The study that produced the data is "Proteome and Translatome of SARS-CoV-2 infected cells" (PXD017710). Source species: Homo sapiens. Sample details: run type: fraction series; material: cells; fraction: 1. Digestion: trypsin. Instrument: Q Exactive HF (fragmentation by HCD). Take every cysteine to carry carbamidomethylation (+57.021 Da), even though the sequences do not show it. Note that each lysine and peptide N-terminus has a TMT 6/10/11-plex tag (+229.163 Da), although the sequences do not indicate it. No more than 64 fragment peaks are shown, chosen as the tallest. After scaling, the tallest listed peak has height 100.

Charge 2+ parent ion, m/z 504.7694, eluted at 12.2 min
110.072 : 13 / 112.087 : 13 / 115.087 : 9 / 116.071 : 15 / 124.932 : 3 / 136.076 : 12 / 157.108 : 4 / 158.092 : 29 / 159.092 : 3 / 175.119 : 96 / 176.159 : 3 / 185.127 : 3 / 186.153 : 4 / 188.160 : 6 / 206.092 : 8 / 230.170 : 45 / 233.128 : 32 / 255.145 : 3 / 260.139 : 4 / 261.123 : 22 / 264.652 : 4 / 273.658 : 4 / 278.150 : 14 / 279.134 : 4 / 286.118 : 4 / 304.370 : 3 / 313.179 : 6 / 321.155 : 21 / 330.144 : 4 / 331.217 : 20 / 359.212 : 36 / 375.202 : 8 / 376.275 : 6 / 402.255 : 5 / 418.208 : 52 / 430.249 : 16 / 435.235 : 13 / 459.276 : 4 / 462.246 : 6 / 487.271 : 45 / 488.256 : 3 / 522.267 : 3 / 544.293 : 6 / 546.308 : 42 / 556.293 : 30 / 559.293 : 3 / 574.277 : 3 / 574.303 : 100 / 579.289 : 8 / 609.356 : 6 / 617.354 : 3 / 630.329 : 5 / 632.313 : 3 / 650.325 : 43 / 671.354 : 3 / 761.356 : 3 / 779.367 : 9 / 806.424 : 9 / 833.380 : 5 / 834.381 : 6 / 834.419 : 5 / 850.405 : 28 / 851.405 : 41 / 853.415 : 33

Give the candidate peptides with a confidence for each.
EAGSPYR
Confidence: near certain

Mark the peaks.
R-NH3 immonium (112.087), Y immonium (136.076), y1-H2O (157.108), y1-NH3 (158.092), y1 (175.119), tag ion (230.170), internal PY-CO (233.128), internal PY (261.123), y2-NH3 (321.155), a1 (331.217), b1 (359.212), a2 (402.255), y3-NH3 (418.208), b2 (430.249), y3 (435.235), a3 (459.276), b3 (487.271), y4 (522.267), a4 (546.308), b4-H2O (556.293), b4 (574.303), y5 (579.289), y6-H2O (632.313), y6 (650.325), b5 (671.354), a6 (806.424), b6 (834.419)

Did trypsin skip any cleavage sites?
Zero missed sites.

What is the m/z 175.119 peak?
At m/z 175.119 the ion is y1, which denotes the last residue (R), charge 1+.

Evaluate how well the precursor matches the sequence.
Since the calculated m/z is 504.7692, the error works out to +0.3 ppm.